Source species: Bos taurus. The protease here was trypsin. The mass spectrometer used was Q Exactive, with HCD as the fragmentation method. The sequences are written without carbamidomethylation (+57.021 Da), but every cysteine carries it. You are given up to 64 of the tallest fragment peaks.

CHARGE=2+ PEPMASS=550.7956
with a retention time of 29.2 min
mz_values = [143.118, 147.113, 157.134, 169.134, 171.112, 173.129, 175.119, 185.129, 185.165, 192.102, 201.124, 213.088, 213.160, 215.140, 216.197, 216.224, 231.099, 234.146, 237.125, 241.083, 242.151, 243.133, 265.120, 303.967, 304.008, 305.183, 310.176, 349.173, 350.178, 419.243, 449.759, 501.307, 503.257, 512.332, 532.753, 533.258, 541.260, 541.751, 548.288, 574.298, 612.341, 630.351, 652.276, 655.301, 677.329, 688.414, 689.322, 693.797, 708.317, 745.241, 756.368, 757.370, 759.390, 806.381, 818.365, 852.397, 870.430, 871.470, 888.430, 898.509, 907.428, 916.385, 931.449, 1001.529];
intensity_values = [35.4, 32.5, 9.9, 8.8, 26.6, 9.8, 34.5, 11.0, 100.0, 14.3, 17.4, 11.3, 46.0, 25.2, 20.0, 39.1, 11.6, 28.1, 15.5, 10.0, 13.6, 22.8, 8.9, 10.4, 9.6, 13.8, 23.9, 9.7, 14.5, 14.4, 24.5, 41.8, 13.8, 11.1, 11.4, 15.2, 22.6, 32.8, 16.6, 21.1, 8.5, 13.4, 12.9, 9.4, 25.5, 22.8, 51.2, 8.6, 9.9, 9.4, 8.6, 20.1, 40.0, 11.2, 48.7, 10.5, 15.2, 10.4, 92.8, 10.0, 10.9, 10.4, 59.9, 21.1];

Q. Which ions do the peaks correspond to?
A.
  147.113 y1
  185.165 a2
  213.160 b2
  234.146 y2
  242.151 y5-18^2
  305.183 y3
  501.307 y5
  612.341 y6-18
  630.351 y6
  759.390 y7
  870.430 y8-18
  888.430 y8
  1001.529 y9

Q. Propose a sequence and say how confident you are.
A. VLEEEPVASK, very high, 99%
Likely also present: AVLEDAEAQR, charge 2, m/z 551.28; its peaks: b2 171.112, y1 175.119, y4 503.257, y5 574.298, y6 689.322, y7 818.365, y8 931.449